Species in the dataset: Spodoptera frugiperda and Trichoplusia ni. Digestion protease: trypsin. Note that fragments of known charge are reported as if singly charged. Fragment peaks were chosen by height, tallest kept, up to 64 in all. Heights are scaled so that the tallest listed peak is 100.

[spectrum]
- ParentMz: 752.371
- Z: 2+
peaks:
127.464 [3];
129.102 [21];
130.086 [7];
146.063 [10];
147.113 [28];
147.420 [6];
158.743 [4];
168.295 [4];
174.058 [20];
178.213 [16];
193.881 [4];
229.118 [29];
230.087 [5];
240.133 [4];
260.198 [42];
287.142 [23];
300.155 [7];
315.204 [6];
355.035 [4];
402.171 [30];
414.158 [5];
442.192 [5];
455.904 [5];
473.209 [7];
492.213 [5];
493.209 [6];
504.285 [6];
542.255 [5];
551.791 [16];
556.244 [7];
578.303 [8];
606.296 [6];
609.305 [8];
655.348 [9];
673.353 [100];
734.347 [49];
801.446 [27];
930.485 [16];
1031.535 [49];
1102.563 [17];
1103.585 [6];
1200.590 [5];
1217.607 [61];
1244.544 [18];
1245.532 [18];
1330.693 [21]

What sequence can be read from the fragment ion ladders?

For precursor m/z 752.371 and charge 2+: neutral mass 1502.727 Da.

y series, read from the C-terminus, starting from water plus a proton (19.018):
y1 147.113: +128.095 = K
y2 260.198: +113.085 = L/I
y ion 673.353: +413.155 = a gap that this step does not resolve
y ion 801.446: +128.093 = K
y ion 930.485: +129.039 = E
y ion 1031.535: +101.050 = T
y ion 1102.563: +71.028 = A
y ion 1217.607: +115.044 = D
y ion 1330.693: +113.086 = L/I
Interval from the last y ion to the full peptide (MH+): 173.04 = M with the terminal +42.01

b ions in order from the N-terminus, measured from a proton (1.007):
b1 174.058: +173.051 = M with the terminal +42.01
b2 287.142: +113.084 = L/I
b3 402.171: +115.029 = D
b4 473.209: +71.038 = A
b ion 1244.544: +771.335 = a gap that this step does not resolve
Step from the final b ion to the whole peptide (MH+ - H2O): 241.18 = a gap (could be K + L/I, in either order)

Putting the steps together: (ac)-MLDATEK{413.155}LK. This is not a full sequence. Read L as L or I.

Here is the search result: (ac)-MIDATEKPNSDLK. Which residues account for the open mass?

413.155 Da is PNSD, whose residues add up to 413.155.
Its calculated mass is 1502.729 Da, and the precursor gives 1502.727.

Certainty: high
Interpreted peaks: 147.113 = y1, 260.198 = y2, 673.353 = y6, 801.446 = y7, 930.485 = y8, 1031.535 = y9, 1102.563 = y10, 551.791 = y10++, 1217.607 = y11, 609.305 = y11++, 1330.693 = y12, 174.058 = b1, 287.142 = b2, 402.171 = b3, 473.209 = b4, 1244.544 = b11, 129.102 = y1-H2O, 130.086 = y1-NH3, 655.348 = y6-H2O, 1200.590 = y11-NH3, 556.244 = b5-H2O, 146.063 = a1, 229.118 = int. ID, 300.155 = int. IDA